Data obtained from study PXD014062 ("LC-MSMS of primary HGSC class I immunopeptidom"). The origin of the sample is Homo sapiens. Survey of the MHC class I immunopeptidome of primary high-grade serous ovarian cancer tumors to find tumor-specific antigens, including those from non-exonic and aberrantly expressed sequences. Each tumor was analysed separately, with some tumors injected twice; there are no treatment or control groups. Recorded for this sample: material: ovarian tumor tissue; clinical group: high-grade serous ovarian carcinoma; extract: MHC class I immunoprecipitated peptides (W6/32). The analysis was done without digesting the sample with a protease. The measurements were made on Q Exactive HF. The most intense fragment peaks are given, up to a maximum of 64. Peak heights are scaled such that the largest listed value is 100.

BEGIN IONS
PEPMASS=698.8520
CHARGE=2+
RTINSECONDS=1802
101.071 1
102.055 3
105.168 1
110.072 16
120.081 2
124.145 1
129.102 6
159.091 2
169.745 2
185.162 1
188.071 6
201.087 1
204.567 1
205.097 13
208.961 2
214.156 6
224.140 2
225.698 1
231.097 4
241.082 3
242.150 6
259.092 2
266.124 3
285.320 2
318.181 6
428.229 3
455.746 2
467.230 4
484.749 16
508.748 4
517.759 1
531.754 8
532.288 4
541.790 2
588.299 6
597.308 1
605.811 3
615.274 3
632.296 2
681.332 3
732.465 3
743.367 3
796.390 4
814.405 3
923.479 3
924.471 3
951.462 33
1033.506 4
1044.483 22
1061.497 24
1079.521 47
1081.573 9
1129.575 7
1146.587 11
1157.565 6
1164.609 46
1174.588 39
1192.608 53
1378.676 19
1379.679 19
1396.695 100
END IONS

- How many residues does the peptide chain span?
  Residues: 11.

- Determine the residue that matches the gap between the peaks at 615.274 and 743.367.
  The separation is 128.093, consistent with lysine (K) at residue mass 128.095.

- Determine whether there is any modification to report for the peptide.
  None.

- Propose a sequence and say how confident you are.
  EEEARKAHQLW
P(correct): 99%

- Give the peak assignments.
  101.071: Imm-Q, 102.055: a1, 110.072: Imm-H, 159.091: Imm-W, 201.087: int EA, 205.097: y1, 214.156: int QL-CO, 231.097: a2, 241.082: b2-H2O, 242.150: int QL, 259.092: b2, 266.124: int HQ, 318.181: y2, 428.229: y3-H2O, 467.230: b8-H2O++, 531.754: b9-NH3++, 588.299: b10-NH3++, 615.274: b5, 743.367: b6, 796.390: b7-H2O, 814.405: b7, 951.462: b8, 1079.521: b9, 1164.609: a10, 1174.588: b10-H2O, 1192.608: b10, 1396.695: precursor

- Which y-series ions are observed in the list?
  y1 and y2.

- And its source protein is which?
  MICOS complex subunit MIC60 (IMMT, Q16891), residues 560 to 570.